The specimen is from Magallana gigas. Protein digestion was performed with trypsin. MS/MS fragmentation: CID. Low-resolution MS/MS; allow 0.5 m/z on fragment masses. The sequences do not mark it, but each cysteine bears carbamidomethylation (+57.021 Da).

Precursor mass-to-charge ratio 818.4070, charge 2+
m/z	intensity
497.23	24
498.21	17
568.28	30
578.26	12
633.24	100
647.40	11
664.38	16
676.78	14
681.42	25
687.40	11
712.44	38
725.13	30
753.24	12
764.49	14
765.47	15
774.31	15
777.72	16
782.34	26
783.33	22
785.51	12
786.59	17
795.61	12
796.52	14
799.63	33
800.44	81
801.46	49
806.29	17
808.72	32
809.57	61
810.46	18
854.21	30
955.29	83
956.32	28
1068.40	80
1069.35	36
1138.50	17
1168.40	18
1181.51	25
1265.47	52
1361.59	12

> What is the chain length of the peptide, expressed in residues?
It has 15 residues.

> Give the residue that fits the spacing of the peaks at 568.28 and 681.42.
The difference is 113.14, which corresponds to leucine or isoleucine (L/I), residue mass 113.08.

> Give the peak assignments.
{"y6+": 578.26, "y7+": 725.13, "y8+": 854.21, "y9+": 955.29, "y10+": 1068.40, "y11+": 1181.51, "y13++": 712.44, "b5+": 568.28, "b6+": 681.42, "b7+": 782.34, "b12+": 1361.59, "b6-NH3+": 664.38, "b7-H2O+": 764.49, "b7-NH3+": 765.47, "precursor-H2O++": 809.57, "y9+ 13C": 956.32, "y10+ 13C": 1069.35}

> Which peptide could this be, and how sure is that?
VINQLLTEM(ox)DGMGAK
Est. probability: 95%
Lower-ranked matches: none

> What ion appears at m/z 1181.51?
The signal at m/z 1181.51 is annotated y11+: the last 11 residues (LLTEMDGMGAK), charge 1+.

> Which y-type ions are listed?
y6, y7, y8, y9, y10, y11 and y13.

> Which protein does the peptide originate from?
vesicle-fusing ATPase (CGI_10015152, K1PVA1), residues 597 to 611 (shared; other genes: 3).

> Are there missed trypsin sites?
Missed sites: 0.